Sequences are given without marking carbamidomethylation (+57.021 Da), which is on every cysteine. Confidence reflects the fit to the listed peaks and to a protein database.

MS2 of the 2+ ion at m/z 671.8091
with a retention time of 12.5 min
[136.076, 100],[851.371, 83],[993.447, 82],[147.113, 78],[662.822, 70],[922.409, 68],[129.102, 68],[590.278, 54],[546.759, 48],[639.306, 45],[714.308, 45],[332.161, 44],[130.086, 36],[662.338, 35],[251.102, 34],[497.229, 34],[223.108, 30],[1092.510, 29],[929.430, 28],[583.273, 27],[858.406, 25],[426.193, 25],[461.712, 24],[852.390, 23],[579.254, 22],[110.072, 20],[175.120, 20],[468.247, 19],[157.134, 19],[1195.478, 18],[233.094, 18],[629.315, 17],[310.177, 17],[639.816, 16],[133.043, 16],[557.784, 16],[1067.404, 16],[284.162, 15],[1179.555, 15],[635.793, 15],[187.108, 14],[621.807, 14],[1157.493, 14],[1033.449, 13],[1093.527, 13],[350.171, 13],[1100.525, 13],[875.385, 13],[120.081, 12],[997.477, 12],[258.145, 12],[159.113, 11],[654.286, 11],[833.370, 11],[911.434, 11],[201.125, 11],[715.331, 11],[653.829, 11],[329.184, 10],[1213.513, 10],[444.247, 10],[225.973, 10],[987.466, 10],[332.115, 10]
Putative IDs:
* YSVAAHMDGTYK: confident
Modifications: none
Elemental formula: C59H87N15O19S
Mass error: +1.0 ppm
Share of listed intensity explained: 66%
Cleavages seen: 10 of 11
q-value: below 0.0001
Organism: Scophthalmus maximus
Precursor neutral mass: 1341.604 Da
What each peak is: immonium Y = 136.076 | y7 = 851.371 | y9 = 993.447 | y1 = 147.113 | y8 = 922.409 | y1-H2O = 129.102 | y11²⁺ = 590.278 | y10²⁺ = 546.759 | y6 = 714.308 | b3-H2O = 332.161 | y1-NH3 = 130.086 | b2 = 251.102 | y9²⁺ = 497.229 | a2 = 223.108 | y10 = 1092.510 | y5 = 583.273 | y7²⁺ = 426.193 | y8²⁺ = 461.712 | immonium H = 110.072 | y4 = 468.247 | b2-H2O = 233.094 | b6 = 629.315 | y2 = 310.177 | y11 = 1179.555 | internal SV = 187.108 | b10 = 1033.449 | b3 = 350.171 | b8 = 875.385 | internal SVA = 258.145 | internal SV-CO = 159.113 | y7-H2O = 833.370 | internal SVAA = 329.184

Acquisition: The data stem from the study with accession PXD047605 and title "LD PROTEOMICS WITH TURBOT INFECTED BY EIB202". Sample source (organism): Scophthalmus maximus. Conditions of this sample: material: liver lipid droplets; time: 48 hours post-injection; treatment: PBS injection (control). Peptides were produced with trypsin as the protease. The peptide ions were fragmented by HCD; the mass spectrometer was Q Exactive HF.